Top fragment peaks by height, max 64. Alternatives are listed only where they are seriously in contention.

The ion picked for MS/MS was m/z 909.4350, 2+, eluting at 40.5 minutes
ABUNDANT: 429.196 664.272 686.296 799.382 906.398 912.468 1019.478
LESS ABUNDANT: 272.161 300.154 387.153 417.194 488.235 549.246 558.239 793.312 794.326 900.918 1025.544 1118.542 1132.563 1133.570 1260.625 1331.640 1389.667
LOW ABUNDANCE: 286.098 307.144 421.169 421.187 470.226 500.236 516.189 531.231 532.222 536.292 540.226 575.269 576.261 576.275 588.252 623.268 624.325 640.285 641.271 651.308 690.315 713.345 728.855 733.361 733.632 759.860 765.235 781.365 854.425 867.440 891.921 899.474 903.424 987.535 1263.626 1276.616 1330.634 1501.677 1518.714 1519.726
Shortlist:
#1 (+57.02)-LEEEQIILEDQNC(+57.02)K, favoured, 75%
Precursor neutral mass: 1816.855 Da
Fragment assignments:
307.144 y2
421.187 y3
549.246 y4
664.272 y5
793.312 y6
906.398 y7
1019.478 y8
1132.563 y9
1260.625 y10
1389.667 y11
1518.714 y12
759.860 y12(2+)
300.154 b2
429.196 b3
558.239 b4
686.296 b5
799.382 b6
912.468 b7
1025.544 b8
531.231 y4-18
532.222 y4-17
1501.677 y12-17
540.226 b4-18
781.365 b6-18
272.161 a2
900.918 prec-17(2+)
387.153 EEQ internal
500.236 EEQI internal
1133.570 y9 isotope
1519.726 y12 isotope

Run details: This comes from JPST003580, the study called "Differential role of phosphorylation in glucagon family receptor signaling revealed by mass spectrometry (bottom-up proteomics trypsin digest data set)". The origin of the sample is Homo sapiens. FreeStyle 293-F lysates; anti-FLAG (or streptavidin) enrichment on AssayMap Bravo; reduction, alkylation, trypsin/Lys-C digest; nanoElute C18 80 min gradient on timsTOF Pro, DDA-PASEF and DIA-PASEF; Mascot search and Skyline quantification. Experimental condition: strain: FreeStyle 293-F; material: cells; treatment: glucagon (1-29); dose: 1 µM; time: 10 min. The enzyme used for digestion was trypsin.